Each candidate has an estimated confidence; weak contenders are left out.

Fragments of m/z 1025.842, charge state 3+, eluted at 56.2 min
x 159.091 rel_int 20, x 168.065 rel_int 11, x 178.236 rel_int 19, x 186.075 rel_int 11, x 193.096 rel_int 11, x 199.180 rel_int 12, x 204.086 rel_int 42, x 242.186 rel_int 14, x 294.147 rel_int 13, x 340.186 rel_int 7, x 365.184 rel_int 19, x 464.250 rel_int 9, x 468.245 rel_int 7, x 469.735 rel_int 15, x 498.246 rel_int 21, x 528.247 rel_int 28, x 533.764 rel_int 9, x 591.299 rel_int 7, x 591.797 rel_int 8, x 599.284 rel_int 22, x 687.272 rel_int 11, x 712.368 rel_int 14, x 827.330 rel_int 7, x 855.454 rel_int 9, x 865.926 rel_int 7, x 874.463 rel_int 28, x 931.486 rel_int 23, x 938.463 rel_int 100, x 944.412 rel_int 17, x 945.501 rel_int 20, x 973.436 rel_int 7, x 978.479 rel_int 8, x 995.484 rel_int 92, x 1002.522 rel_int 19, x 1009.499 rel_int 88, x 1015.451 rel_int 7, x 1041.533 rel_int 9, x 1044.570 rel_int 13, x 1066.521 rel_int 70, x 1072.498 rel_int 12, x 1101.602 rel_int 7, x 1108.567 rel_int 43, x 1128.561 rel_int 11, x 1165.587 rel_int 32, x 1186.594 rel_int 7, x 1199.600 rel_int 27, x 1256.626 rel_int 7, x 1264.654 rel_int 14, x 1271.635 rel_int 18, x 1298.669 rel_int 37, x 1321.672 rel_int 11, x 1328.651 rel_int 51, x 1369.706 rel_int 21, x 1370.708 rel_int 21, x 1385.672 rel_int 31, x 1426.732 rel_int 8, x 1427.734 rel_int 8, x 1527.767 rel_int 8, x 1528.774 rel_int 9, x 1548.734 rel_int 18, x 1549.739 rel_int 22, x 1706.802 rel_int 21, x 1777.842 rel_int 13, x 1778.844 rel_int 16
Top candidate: LLKPDSSNWSAVAGTYGYVAPE(+57.02)LAYAM(+15.99)K (confidence 0.65); or another sequence or form (confidence 0.35)
Peak identities:
y2+: 294.147
y3+: 365.184
y4+: 528.247
y5+: 599.284
y6+: 712.368
y8+: 995.484
y8++: 498.246
y9+: 1066.521
y9++: 533.764
y10+: 1165.587
y11+: 1328.651
y12+: 1385.672
y13+: 1548.734
y15+: 1706.802
y16+: 1777.842
b8+: 855.454
b9+: 1041.533
b10+: 1128.561
b11+: 1199.600
b12+: 1298.669
b13+: 1369.706
b14+: 1426.732
b15+: 1527.767
y4-CH4SO+: 464.250
y8-CH4SO+: 931.486
y9-CH4SO+: 1002.522
y11-CH4SO+: 1264.654
y12-CH4SO+: 1321.672
b11-H2O++: 591.299
b11-NH3++: 591.797
b17-NH3++: 865.926
a2+: 199.180
int LK: 242.186
int APE(+57.02)L: 468.245
int PDSSNW: 687.272
immonium W: 159.091
b13+ iso1: 1370.708
b14+ iso1: 1427.734
b15+ iso1: 1528.774
y13+ iso1: 1549.739
y16+ iso1: 1778.844

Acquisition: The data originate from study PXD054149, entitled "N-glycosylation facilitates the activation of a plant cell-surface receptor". Derived from Arabidopsis thaliana. Conditions of this sample: material: seedlings, MIK2-HA gel band; genotype: 35S::MIK2-HA overexpression; time: 2 weeks; medium: 1/2 MS plates; extract: anti-HA immunoprecipitation, in-gel trypsin digest. Protein digestion was performed with trypsin. MS instrument: Orbitrap Fusion Lumos | fragmentation: HCD.